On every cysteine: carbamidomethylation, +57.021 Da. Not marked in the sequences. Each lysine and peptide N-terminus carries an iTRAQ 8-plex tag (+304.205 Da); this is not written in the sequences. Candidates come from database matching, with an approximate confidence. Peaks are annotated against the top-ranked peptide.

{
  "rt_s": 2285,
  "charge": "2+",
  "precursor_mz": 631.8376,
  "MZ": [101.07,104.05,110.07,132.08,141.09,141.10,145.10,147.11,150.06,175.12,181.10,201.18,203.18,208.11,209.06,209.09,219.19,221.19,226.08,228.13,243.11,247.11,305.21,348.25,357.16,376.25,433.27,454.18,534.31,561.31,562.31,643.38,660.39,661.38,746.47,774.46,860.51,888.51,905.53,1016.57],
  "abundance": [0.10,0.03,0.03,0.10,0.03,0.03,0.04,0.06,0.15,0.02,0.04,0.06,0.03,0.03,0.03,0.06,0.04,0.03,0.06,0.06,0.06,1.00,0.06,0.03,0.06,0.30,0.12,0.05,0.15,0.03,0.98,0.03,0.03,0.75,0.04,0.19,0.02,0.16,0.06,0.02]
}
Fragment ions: 247.11 -> y2, 562.31 -> b3, 661.38 -> b4, 376.25 -> b1, 774.46 -> b5, 888.51 -> b6, 534.31 -> a3, 150.06 -> y1, 433.27 -> b2, 101.07 -> imm. Q, 357.16 -> y3-H2O, 243.11 -> int(NQ), 305.21 -> whole tag, 228.13 -> int(IN), 746.47 -> a5, 643.38 -> b4-H2O, 348.25 -> a1, 104.05 -> imm. M, 860.51 -> a6, 1016.57 -> b7
Best hit: AGEVINQPM
Match confidence: very high
Elemental formula: C47[13C]7H91N14[15N]O17S
Share of listed intensity explained: 84%
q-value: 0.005
Neutral mass: 1261.661 Da

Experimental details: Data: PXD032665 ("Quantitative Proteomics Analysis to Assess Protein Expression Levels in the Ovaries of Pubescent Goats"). Derived from Capra hircus. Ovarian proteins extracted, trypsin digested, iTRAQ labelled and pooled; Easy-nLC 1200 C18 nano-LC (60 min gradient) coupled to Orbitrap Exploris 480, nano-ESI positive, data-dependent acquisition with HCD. Sample conditions: strain: Anhui white goat; material: ovary; itraq mix: prepubertal and pubertal ovaries. The proteins were cleaved with trypsin.